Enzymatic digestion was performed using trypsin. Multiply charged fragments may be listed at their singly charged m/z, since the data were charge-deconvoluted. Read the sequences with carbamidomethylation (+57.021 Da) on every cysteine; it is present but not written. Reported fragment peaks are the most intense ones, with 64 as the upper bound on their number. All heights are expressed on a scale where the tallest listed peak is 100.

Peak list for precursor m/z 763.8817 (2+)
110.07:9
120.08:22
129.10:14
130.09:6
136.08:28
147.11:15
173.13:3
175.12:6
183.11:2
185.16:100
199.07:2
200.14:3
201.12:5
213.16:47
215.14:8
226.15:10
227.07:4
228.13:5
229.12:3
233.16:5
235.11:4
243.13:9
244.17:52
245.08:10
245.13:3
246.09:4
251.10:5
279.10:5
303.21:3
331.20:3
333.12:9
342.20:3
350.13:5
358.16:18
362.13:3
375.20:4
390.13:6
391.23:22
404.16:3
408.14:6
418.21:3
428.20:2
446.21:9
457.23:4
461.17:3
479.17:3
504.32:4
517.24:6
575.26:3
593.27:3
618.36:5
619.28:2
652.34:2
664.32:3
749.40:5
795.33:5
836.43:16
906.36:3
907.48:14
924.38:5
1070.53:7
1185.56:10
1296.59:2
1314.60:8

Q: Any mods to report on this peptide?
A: None to report.

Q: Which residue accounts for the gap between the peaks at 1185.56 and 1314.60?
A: A residue mass of 129.04, that of glutamate (E), matches the observed gap of 129.04.

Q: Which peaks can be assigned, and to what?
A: {"y1 +K": 147.11, "y2 +P": 244.17, "y3 +F": 391.23, "y4 +L": 504.32, "y5 +N": 618.36, "y6 +M": 749.40, "y6^2": 375.20, "y7 +S": 836.43, "y9 +YA": 1070.53, "y10 +D": 1185.56, "y11 +E": 1314.60, "b2 +VL": 213.16, "b3 +E": 342.20, "b4 +D": 457.23, "y1-H2O": 129.10, "y1-NH3": 130.09, "y2-H2O": 226.15, "y11-H2O": 1296.59, "a2": 185.16, "internal NL-CO": 200.14, "internal LE-CO": 215.14, "internal ED-H2O": 227.07, "internal NL": 228.13, "internal YA": 235.11, "internal LE": 243.13, "internal ED": 245.08, "internal FP": 245.13, "internal MN": 246.09, "internal DY-CO": 251.10, "internal DY": 279.10, "internal SMN": 333.12, "internal DYA": 350.13, "internal LED": 358.16, "internal EDY-H2O": 390.13, "internal ASMN": 404.16, "internal EDY": 408.14, "internal SMNL": 446.21, "internal EDYA": 479.17, "imm(F)": 120.08, "imm(Y)": 136.08}

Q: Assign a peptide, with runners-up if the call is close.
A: VLEDYASMNLFPK (firm, 99%)